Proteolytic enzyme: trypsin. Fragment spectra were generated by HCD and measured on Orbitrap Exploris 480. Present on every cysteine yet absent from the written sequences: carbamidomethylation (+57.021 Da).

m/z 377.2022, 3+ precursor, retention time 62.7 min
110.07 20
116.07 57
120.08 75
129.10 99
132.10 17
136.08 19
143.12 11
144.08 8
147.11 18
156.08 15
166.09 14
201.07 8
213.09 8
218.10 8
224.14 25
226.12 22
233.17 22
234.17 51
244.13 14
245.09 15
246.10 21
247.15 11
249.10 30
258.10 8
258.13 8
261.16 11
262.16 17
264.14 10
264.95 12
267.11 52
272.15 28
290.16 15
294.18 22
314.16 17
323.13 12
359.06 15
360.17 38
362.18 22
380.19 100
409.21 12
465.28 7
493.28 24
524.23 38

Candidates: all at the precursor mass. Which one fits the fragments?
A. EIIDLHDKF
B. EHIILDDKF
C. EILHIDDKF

Answer: B
Number of matched b and y ions: 3 for A, 8 for B and 6 for C.

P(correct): 99%
Peak identities: 166.09 y1; 294.18 y2; 409.21 y3; 524.23 y4; 267.11 b2; 380.19 b3; 493.28 b4; 247.15 b4++; 249.10 b2-H2O; 362.18 b3-H2O; 465.28 a4; 110.07 imm H; 120.08 imm F